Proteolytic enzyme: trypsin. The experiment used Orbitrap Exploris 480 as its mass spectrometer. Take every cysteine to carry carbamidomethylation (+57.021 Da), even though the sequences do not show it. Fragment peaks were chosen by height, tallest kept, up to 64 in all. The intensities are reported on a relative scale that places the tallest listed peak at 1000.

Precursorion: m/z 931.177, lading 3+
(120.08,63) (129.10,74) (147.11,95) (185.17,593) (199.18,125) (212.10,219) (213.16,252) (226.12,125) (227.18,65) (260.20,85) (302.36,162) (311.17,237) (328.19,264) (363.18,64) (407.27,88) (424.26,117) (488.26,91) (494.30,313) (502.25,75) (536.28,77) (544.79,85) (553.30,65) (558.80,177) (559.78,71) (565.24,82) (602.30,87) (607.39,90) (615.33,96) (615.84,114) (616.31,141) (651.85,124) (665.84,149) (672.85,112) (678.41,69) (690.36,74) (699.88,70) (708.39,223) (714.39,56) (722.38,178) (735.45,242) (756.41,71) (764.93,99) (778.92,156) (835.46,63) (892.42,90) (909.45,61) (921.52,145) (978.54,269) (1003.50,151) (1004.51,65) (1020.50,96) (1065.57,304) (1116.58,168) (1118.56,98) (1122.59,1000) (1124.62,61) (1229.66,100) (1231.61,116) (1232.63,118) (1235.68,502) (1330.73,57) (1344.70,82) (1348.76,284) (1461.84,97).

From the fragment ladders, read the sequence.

The precursor ion at m/z 931.177 carries charge 3+, so its neutral mass is 2790.509 Da.

y series from the C-terminal end, starting value H2O + H+ (19.018):
y1 147.11: +128.09 = K
y2 260.20: +113.09 = L/I
y3 407.27: +147.07 = F
y4 494.30: +87.03 = S
y5 607.39: +113.09 = L/I
y6 678.41: +71.02 = A
y7 735.45: +57.04 = G
y8 921.52: +186.07 = W
y9 978.54: +57.02 = G
y10 1065.57: +87.03 = S
y11 1122.59: +57.02 = G
y12 1235.68: +113.09 = L/I
y13 1348.76: +113.08 = L/I
y14 1461.84: +113.08 = L/I
Step from the last y ion to MH+: 1329.68 = residues left unassigned

Reading the b ions from the N-terminus, with a proton (1.007) as the start:
b2 213.16: +212.15 = possibly L/I + V (order not shown)
b3 328.19: +115.03 = D
b5 553.30: +225.11 = possibly P + Q (order not shown)
b6 690.36: +137.06 = H
b8 892.42: +202.06 = possibly A + M, or D + S (order not shown)
b9 1020.50: +128.08 = K
b11 1231.61: +211.11 = possibly N + P (order not shown)

From b 1231.61, y 1461.84 and the neutral mass: 99.07 = V

The steps fix [212.15 Da]D[225.11 Da]H[202.06 Da]K[211.11 Da]VLLLGSGWGALSFLK, where a mass stands for residues that they leave open. Mass does not tell L from I, so L stands for either.

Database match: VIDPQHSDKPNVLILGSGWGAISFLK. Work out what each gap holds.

212.15: VI, 212.152 by calculation
225.11: PQ, 225.111 by calculation
202.06: SD, 202.059 by calculation
211.11: PN, 211.096 by calculation
The whole peptide comes to 2790.507 Da, against 2790.509 measured.

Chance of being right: 99%
Annotated peaks:
immonium F	120.08
y1-H2O	129.10
y1	147.11
a2	185.17
internal-LI-CO	199.18
internal-PN	212.10
b2	213.16
internal-PQ	226.12
internal-LI	227.18
y2	260.20
internal-PNV	311.17
b3	328.19
internal-PQH	363.18
y3	407.27
internal-PNVL	424.26
y4	494.30
b9-NH3++	502.25
b5	553.30
internal-PQHSD	565.24
y5	607.39
b11++	616.31
b12++	665.84
y6	678.41
b6	690.36
b13++	722.38
y7	735.45
b14++	778.92
b15++	835.46
b8	892.42
y8	921.52
y9	978.54
b9-NH3	1003.50
b9	1020.50
y10	1065.57
y11	1122.59
b11	1231.61
y12	1235.68
y13-H2O	1330.73
y13	1348.76
y14	1461.84